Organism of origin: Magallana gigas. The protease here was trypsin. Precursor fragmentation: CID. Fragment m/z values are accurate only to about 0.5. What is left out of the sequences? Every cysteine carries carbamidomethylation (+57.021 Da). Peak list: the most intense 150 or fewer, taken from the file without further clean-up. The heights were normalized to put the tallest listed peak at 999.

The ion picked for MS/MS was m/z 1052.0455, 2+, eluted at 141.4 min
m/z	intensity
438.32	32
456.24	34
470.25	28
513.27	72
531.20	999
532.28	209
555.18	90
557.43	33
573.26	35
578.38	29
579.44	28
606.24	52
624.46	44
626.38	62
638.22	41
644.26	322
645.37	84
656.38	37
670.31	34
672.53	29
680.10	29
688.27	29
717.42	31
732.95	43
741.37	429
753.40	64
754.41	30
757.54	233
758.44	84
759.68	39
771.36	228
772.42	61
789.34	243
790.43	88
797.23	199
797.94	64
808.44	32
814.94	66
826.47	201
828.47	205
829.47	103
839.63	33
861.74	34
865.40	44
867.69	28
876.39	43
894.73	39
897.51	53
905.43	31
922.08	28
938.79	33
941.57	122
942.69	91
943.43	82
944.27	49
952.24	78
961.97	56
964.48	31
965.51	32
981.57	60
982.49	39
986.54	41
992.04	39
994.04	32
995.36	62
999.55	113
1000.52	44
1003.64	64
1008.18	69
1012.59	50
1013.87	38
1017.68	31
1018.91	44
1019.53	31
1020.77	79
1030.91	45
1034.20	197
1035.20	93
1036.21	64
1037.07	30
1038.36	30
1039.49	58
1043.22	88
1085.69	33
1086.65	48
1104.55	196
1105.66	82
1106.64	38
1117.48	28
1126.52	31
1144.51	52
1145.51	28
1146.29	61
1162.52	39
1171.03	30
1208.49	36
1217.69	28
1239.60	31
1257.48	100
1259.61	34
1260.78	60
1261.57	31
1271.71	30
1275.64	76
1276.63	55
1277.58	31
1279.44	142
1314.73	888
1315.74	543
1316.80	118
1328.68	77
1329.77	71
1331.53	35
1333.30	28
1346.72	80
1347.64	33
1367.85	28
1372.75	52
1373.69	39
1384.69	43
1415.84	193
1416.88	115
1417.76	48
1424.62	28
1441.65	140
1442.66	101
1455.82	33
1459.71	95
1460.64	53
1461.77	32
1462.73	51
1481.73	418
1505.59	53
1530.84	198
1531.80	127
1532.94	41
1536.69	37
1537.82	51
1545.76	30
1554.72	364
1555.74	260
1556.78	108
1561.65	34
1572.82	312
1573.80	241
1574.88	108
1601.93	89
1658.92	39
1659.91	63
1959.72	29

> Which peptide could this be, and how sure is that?
TVDEGADTPIYLALLPEGTK
Chance of being right: 99%
Could also be: -

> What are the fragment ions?
y5 = 531.20, y6 = 644.26, y7 = 757.54, y8 = 828.47, y9 = 941.57, y10 = 1104.55, y11 = 1217.69, y12 = 1314.73, y13 = 1415.84, y14 = 1530.84, y15 = 1601.93, y16 = 1658.92, b6 = 573.26, b7 = 688.27, b8 = 789.34, b10 = 999.55, b11 = 1162.52, b12 = 1275.64, b13 = 1346.72, b14 = 1459.71, b15 = 1572.82, y5-H2O = 513.27, y6-H2O = 626.38, y10-H2O = 1086.65, b6-H2O = 555.18, b7-H2O = 670.31, b8-H2O = 771.36, b11-H2O = 1144.51, b13-H2O = 1328.68, b14-H2O = 1441.65, b15-H2O = 1554.72, parent-H2O(2+) = 1043.22, y5 iso1 = 532.28, y6 iso1 = 645.37, y7 iso1 = 758.44, b8-H2O iso1 = 772.42, b8 iso1 = 790.43, y8 iso1 = 829.47, y9 iso1 = 942.69, b10 iso1 = 1000.52, y10 iso1 = 1105.66, b11-H2O iso1 = 1145.51, b12 iso1 = 1276.63, y12 iso1 = 1315.74, b13-H2O iso1 = 1329.77, b13 iso1 = 1347.64, y13 iso1 = 1416.88, b14-H2O iso1 = 1442.66, b14 iso1 = 1460.64, y14 iso1 = 1531.80, b15-H2O iso1 = 1555.74, b15 iso1 = 1573.80

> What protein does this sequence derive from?
carbonyl reductase (NADPH) (CGI_10018525, K1RCR8), residues 240 to 259.

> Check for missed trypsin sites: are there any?
There are none.